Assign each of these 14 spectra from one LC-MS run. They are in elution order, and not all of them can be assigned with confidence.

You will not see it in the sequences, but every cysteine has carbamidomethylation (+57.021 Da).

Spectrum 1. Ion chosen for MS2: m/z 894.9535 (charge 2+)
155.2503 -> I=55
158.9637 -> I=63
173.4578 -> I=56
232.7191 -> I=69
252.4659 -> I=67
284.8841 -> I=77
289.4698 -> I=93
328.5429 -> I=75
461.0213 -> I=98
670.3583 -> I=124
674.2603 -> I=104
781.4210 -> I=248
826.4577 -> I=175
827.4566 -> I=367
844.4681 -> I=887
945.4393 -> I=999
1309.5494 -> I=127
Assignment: unknown

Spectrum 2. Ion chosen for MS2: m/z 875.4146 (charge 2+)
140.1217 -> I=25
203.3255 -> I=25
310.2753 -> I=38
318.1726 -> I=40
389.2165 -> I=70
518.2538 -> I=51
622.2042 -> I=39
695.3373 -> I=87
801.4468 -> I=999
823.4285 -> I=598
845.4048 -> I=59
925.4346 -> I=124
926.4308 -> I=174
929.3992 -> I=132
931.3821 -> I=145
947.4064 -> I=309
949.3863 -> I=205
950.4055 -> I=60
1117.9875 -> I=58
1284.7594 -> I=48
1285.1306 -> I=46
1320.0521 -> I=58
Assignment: no confident match

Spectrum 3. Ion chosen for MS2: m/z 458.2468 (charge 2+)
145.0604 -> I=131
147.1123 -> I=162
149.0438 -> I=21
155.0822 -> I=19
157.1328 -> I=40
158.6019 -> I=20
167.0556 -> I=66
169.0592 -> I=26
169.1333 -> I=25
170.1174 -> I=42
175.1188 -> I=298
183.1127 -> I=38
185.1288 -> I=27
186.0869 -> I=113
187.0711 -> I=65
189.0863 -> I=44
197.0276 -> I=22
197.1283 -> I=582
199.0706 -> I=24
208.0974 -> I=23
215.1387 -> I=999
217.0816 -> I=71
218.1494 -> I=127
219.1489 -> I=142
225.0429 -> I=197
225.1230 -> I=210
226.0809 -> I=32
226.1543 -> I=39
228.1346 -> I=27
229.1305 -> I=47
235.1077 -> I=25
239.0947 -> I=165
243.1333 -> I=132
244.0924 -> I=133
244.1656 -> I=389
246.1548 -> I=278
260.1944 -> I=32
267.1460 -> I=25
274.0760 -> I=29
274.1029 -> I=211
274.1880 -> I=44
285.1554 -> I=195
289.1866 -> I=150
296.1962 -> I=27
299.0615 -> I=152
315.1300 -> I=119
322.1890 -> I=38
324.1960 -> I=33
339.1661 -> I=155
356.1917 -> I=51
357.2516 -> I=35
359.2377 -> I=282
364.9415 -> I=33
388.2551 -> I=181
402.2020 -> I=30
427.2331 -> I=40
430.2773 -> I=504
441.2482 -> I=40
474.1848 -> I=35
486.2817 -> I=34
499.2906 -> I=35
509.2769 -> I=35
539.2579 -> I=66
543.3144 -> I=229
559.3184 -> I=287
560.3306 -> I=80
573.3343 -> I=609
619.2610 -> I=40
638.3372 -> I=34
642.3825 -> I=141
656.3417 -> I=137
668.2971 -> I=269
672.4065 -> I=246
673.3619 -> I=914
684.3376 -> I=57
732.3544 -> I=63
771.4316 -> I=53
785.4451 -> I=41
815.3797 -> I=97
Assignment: EINEALAR
Posterior probability: 90%
Chemical formula: C38H66N12O14 | Error: -3.4 ppm | Explained intensity: 41% | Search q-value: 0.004 | Protein's organism: Bdellovibrio bacteriovorus
Ion assignments:
y1	175.1188
y2	246.1548
y3	359.2377
y4	430.2773
y5	559.3184
y6	673.3619
b2	243.1333
y2-NH3	229.1305
y6-NH3	656.3417
b2-H2O	225.1230
b3-H2O	339.1661
a2	215.1387
NEA internal	315.1300

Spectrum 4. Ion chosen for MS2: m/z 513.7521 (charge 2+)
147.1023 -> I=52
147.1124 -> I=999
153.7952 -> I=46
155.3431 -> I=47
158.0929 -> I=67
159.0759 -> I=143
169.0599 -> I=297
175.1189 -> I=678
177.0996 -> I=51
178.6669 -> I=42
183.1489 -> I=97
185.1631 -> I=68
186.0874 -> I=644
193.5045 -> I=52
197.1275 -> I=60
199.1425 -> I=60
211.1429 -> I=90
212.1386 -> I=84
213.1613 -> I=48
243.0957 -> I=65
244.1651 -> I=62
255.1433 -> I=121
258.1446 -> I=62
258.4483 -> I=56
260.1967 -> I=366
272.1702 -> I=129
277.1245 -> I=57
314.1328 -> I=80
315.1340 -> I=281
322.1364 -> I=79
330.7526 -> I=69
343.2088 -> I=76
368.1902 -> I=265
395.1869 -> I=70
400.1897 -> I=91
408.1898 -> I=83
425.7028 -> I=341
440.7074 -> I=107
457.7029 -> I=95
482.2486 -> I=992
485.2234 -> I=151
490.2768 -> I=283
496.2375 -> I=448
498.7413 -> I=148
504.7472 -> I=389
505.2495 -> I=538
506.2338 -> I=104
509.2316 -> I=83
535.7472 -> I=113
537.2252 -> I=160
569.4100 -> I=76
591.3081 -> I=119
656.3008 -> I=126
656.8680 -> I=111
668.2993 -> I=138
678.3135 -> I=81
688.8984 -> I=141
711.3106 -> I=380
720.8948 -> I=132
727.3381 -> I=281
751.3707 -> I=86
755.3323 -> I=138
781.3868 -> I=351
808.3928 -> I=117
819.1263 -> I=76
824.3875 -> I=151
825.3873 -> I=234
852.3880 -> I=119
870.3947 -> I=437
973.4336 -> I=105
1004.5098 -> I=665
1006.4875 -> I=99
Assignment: no peptide assigned

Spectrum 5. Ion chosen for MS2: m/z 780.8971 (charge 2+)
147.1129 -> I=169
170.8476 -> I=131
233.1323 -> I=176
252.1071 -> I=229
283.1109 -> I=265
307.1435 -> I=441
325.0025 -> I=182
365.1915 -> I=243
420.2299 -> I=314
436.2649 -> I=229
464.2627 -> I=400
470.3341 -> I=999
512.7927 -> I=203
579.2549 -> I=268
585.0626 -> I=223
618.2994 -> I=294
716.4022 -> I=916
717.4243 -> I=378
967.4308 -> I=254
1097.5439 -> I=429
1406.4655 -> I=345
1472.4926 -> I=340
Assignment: VINHLQYASDLCK
Posterior probability: 90%
Chemical formula: C68H109N19O21S | Error: +1.9 ppm | Explained intensity: 33% | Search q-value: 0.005 | Protein's organism: Bdellovibrio bacteriovorus
Ion assignments:
y1	147.1129
y2	307.1435
y3	420.2299
y9	1097.5439
b4	464.2627
y8-NH3	967.4308
a4	436.2649
INH internal	365.1915

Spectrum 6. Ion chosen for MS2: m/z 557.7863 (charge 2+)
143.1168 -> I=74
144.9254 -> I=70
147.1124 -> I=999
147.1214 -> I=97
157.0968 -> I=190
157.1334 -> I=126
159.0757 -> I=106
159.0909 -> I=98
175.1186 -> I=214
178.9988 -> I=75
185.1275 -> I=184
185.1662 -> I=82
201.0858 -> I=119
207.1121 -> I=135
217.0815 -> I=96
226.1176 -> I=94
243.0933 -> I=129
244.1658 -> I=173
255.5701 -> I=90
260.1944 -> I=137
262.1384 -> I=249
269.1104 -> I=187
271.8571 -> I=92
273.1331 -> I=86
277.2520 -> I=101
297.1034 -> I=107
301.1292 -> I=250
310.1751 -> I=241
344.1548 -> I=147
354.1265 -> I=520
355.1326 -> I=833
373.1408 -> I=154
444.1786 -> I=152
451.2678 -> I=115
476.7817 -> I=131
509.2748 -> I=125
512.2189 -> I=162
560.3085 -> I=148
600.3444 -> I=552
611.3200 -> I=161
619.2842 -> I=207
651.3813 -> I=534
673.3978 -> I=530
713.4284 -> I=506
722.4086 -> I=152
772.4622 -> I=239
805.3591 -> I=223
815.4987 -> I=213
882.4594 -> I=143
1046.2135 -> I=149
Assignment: unassigned

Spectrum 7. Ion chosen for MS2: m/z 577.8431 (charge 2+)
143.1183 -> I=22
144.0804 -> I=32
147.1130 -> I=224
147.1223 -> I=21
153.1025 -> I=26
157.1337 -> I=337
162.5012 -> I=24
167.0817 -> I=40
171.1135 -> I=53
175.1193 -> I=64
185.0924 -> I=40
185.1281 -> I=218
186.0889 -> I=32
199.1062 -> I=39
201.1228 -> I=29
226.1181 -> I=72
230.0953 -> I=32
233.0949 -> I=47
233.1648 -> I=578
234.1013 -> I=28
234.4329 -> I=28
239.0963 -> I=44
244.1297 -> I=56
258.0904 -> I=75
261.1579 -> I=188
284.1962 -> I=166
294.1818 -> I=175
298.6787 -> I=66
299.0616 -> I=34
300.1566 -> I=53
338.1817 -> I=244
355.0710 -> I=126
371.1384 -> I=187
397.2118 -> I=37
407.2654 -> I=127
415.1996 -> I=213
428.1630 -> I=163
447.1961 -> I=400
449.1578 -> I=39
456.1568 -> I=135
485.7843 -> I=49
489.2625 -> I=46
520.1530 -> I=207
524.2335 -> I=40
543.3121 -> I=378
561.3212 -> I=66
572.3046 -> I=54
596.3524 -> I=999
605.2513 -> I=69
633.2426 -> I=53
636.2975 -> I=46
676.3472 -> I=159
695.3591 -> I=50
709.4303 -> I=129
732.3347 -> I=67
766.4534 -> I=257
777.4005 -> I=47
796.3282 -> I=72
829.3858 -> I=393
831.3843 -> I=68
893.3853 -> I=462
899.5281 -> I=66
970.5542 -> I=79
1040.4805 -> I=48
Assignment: ALADLKPLADK
Posterior probability: 35%
Ion assignments:
y1	147.1130
y5	543.3121
y8	899.5281
y9	970.5542
y9(2+)	485.7843
b2	185.1281
b7	709.4303
y2-H2O	244.1297
a2	157.1337

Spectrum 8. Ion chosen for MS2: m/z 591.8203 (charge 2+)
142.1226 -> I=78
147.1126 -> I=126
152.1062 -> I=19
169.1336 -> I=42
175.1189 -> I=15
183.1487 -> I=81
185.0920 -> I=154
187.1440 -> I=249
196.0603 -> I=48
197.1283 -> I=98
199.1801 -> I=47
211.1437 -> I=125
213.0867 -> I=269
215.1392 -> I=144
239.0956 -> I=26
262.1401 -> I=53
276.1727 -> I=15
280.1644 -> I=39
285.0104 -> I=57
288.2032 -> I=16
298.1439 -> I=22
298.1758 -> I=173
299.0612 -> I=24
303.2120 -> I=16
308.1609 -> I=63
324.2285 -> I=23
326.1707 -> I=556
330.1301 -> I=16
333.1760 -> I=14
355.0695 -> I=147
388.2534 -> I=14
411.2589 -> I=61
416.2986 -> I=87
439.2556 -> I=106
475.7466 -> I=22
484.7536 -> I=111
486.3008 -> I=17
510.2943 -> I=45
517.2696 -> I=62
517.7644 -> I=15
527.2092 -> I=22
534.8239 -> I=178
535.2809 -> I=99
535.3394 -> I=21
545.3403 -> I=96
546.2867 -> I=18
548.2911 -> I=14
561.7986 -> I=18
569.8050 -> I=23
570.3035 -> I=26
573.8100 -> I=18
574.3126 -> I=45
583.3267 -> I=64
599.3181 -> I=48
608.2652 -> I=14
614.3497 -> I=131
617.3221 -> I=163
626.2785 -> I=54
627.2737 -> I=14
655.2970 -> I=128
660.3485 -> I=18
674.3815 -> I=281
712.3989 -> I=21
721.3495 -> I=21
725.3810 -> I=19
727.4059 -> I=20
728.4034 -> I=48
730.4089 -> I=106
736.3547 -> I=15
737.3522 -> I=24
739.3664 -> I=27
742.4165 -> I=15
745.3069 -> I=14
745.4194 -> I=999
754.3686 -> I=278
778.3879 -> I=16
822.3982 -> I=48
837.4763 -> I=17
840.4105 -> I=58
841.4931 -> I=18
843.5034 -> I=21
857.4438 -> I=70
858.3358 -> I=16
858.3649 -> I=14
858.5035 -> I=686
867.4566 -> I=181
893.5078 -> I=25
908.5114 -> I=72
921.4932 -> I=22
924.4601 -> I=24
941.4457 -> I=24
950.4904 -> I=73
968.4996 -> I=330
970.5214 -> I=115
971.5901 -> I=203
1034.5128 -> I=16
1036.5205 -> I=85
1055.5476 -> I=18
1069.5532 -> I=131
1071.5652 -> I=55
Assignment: no reliable match

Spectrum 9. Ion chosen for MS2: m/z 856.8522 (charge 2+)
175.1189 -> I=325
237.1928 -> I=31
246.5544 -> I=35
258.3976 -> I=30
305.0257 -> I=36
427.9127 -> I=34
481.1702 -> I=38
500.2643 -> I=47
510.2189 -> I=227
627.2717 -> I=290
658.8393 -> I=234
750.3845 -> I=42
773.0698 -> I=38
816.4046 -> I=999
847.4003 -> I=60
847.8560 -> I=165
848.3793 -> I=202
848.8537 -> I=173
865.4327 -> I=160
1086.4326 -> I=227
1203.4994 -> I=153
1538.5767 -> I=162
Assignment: none found

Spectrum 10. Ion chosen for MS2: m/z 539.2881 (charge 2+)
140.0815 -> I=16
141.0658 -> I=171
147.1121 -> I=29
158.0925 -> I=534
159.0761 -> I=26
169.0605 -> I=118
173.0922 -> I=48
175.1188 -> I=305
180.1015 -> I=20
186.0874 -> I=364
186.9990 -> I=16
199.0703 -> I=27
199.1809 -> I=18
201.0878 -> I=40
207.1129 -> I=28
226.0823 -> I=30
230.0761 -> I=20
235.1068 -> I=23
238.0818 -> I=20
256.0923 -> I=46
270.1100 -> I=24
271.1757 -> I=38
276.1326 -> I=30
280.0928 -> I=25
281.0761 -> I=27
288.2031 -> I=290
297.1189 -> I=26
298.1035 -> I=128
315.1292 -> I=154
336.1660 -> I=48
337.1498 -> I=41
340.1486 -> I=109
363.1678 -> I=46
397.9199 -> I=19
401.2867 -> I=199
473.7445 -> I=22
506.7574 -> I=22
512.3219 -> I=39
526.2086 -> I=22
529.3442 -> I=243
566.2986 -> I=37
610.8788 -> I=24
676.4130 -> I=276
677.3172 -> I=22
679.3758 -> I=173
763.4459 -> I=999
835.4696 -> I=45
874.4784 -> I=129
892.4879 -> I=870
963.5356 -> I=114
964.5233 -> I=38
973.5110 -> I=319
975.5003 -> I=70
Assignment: NAEYLQALR
Posterior probability: 50%
Ion assignments:
y1	175.1188
y2	288.2031
y6	763.4459
y7	892.4879
b2	186.0874
b3	315.1292
y2-NH3	271.1757
y7-H2O	874.4784
b2-NH3	169.0605
b3-H2O	297.1189
b3-NH3	298.1035
a2	158.0925
AE-CO internal	173.0922
AE internal	201.0878

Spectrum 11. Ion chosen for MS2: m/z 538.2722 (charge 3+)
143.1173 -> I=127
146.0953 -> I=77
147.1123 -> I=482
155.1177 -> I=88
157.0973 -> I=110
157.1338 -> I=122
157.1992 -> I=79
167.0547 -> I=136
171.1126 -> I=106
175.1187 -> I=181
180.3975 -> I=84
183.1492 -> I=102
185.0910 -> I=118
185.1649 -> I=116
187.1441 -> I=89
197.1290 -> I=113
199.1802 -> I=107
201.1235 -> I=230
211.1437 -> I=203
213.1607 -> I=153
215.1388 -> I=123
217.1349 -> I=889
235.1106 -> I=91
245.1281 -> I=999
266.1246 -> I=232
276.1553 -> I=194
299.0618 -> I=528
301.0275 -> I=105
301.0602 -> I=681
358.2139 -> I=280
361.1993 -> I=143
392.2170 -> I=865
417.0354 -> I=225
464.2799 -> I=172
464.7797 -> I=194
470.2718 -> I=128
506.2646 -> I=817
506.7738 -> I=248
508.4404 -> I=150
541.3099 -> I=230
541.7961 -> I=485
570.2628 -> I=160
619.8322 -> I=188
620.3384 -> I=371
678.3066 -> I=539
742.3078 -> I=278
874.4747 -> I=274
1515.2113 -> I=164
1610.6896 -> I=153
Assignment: no reliable match

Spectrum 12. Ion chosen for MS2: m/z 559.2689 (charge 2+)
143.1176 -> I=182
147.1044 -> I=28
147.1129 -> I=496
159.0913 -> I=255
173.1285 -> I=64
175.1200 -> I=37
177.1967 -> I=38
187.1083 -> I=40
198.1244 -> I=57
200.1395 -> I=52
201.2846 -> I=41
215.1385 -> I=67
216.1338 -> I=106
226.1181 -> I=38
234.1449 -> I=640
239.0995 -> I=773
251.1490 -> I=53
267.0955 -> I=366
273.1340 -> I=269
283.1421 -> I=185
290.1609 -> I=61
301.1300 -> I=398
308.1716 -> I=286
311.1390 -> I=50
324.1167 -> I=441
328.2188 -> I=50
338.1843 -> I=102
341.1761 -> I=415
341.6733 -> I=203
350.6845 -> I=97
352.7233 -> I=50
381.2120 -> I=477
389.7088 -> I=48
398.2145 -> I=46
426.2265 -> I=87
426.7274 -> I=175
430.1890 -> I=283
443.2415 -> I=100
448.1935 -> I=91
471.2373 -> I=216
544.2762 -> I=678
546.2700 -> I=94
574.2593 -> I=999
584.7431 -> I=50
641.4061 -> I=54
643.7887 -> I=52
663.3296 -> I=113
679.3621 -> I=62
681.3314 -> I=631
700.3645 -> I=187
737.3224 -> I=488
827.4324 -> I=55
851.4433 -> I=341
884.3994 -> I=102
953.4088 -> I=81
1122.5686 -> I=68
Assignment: none found

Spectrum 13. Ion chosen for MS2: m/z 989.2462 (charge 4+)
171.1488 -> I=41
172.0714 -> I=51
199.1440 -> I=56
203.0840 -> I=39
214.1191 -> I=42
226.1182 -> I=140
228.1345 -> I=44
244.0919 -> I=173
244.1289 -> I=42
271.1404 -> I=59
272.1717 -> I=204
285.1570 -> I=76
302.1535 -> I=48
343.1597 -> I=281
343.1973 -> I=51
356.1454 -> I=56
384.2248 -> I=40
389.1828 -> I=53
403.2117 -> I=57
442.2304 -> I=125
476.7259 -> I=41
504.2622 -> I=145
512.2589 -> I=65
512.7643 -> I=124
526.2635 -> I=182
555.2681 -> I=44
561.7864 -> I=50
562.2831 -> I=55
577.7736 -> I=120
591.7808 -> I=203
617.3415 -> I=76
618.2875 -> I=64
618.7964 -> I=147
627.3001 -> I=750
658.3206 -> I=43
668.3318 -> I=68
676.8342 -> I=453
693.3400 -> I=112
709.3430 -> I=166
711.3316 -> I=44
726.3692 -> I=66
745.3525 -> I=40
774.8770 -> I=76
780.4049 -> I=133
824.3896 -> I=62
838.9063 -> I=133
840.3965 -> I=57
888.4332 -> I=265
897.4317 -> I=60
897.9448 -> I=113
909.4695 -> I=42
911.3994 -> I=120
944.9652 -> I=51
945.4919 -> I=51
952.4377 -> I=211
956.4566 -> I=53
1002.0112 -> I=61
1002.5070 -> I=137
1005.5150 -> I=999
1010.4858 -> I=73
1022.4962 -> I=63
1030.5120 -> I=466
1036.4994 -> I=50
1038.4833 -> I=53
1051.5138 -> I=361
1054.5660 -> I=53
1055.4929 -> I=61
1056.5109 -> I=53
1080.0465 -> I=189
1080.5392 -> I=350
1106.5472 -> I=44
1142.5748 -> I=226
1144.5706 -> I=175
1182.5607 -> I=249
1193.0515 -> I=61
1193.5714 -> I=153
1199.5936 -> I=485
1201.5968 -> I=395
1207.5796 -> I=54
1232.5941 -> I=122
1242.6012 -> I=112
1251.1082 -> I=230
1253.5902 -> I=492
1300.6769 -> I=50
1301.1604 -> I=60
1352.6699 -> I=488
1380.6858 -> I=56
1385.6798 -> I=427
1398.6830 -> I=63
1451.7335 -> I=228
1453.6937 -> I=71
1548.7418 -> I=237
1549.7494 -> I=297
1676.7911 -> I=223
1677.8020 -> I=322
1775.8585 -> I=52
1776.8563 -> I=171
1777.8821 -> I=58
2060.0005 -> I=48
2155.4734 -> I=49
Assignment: unknown

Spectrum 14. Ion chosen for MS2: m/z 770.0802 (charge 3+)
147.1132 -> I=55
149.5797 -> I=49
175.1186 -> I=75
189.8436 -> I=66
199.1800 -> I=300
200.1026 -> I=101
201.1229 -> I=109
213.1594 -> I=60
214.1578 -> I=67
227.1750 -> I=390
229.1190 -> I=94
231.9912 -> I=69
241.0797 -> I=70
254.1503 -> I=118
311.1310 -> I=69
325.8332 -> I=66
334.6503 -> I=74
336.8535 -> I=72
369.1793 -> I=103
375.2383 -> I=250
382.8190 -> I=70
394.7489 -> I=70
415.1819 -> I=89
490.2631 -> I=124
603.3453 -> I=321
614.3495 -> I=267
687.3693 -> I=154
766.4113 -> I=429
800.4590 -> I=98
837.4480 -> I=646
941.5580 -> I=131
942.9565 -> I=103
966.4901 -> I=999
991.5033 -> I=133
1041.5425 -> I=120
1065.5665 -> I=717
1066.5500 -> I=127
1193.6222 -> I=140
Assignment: none found

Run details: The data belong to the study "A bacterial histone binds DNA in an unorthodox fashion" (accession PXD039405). The sample: organism: Bdellovibrio bacteriovorus; material: cells; extract: whole cell extract; method: Q Exactive, HCD, 120 min gradient. The sample was digested using trypsin. Method used for fragmentation: HCD.